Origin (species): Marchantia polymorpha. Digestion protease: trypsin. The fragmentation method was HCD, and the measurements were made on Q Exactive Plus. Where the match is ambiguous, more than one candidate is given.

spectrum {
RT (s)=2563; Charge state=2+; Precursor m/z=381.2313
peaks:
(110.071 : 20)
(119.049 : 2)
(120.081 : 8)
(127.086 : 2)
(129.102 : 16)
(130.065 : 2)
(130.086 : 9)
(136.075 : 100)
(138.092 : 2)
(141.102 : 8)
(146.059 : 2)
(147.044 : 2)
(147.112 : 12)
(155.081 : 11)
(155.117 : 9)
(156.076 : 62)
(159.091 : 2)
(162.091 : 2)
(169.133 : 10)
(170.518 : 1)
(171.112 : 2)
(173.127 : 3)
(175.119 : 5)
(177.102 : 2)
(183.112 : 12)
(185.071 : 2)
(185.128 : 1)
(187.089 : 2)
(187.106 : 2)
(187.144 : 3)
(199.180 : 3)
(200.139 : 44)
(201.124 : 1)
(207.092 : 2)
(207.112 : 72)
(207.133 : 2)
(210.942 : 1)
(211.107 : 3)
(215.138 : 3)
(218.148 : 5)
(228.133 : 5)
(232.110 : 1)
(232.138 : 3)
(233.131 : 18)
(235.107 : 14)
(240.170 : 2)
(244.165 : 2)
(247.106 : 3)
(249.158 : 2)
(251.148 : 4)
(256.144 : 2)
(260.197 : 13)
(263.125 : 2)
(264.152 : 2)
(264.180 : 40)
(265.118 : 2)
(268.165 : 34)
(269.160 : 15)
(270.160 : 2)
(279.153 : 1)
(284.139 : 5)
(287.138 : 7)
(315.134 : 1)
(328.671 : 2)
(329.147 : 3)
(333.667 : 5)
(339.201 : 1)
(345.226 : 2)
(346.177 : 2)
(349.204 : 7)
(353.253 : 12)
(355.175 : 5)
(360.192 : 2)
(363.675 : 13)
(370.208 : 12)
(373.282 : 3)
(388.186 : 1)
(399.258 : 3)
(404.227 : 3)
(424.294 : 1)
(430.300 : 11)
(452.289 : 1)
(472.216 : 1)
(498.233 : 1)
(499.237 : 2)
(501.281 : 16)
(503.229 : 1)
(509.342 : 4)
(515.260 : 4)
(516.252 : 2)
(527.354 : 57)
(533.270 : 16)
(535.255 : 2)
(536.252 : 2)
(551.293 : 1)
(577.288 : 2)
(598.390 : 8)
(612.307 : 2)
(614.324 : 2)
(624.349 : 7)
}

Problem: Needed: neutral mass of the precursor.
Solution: 760.448 Da, where the mass equals 2 times (m/z − 1.00728).

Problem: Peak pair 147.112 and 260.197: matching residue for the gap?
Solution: The residue mass of leucine or isoleucine (L/I) is 113.084, which matches the gap of 113.085.

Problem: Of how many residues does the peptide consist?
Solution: A total of 7 residues.

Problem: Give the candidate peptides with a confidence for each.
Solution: YAPGLLK
ID confidence: 0.99
Lower-ranked matches: none

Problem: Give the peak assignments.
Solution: 129.102 [y1-H2O] | 130.086 [y1-NH3] | 136.075 [immonium Y] | 147.112 [y1] | 207.112 [a2] | 235.107 [b2] | 260.197 [y2] | 264.180 [y5++] | 268.165 [PGL internal] | 339.201 [APGL internal] | 373.282 [y3] | 430.300 [y4] | 527.354 [y5] | 598.390 [y6]